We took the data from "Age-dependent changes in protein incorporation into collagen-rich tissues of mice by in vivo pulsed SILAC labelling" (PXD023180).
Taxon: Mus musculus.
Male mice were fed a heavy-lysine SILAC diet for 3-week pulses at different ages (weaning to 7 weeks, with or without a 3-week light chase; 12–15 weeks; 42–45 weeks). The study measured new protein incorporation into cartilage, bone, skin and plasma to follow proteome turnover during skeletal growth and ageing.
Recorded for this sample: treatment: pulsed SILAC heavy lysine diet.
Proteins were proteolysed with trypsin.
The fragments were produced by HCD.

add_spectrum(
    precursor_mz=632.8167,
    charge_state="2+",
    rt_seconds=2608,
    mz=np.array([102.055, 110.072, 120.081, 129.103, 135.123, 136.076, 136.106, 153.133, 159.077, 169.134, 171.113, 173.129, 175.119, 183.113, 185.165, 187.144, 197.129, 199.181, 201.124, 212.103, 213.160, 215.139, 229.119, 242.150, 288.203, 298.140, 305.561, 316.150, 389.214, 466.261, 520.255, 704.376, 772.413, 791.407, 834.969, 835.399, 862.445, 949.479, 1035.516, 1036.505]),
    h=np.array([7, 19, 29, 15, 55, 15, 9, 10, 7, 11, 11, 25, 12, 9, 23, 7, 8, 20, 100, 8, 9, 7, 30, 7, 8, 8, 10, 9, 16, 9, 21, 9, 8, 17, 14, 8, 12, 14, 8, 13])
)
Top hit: DLSSASAIMGNAK
Est. probability: 0.99
Close rivals: none found
PTMs: none | Elemental formula: C51H89N15O20S | Calculated mass: 1263.6129 Da | Precursor mass error: +4.7 ppm | Intensity explained: 41% | Backbone bonds with an ion: 7 of 12 | Observed mass: 1263.619 Da | Termini: one end was not made by the enzyme
Annotation: 389.214 [y4], 520.255 [y5], 704.376 [y7], 791.407 [y8], 862.445 [y9], 949.479 [y10], 1036.505 [y11], 229.119 [b2], 316.150 [b3], 129.103 [y1-H2O], 298.140 [b3-H2O], 201.124 [a2]